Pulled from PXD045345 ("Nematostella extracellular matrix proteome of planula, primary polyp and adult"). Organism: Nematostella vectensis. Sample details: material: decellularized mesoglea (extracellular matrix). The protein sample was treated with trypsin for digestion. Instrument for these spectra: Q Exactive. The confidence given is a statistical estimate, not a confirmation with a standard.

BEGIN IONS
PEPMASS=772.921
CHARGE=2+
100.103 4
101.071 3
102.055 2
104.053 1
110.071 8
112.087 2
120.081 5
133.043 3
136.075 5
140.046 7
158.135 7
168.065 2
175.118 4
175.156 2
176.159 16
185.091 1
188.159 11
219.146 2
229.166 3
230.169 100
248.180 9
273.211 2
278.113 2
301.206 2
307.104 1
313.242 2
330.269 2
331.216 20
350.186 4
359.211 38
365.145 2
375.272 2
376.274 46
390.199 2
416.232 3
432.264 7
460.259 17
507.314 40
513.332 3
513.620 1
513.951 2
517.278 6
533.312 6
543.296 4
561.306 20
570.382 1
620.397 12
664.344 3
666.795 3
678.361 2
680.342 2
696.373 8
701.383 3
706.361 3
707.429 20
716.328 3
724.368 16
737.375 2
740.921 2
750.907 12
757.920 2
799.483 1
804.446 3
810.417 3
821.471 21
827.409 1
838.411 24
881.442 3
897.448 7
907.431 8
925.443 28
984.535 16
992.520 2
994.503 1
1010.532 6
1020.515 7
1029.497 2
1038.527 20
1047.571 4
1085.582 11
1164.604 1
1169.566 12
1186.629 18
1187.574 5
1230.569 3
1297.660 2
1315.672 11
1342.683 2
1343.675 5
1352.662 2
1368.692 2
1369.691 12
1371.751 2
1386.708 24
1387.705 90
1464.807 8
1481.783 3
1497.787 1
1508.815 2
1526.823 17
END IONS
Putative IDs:
* [TMT6plex]-ETTYNSIMK[TMT6plex] (prob. 99%)
PTMs: a TMT 6/10/11-plex tag on the N-terminus and a TMT 6/10/11-plex tag on K9
Formula: C62[13C]8H115N13[15N]2O21S
Monoisotopic mass: 1543.8322 Da
Backbone bonds with an ion: 8 of 8
Measured neutral mass: 1543.827 Da
Peptide ends: one end was not made by the enzyme
Identified fragments:
376.274 y1
507.314 y2
620.397 y3
707.429 y4
821.471 y5
984.535 y6
1085.582 y7
543.296 y7 2+
1186.629 y8
359.211 b1
460.259 b2
561.306 b3
724.368 b4
838.411 b5
925.443 b6
1038.527 b7
1169.566 b8
804.446 y5-NH3
706.361 b4-H2O
907.431 b6-H2O
1020.515 b7-H2O
331.216 a1
432.264 a2
533.312 a3
696.373 a4
810.417 a5
897.448 a6
1010.532 a7
278.113 YN internal
365.145 YNS internal
102.055 Imm-E
104.053 Imm-M
136.075 Imm-Y
230.169 cleaved tag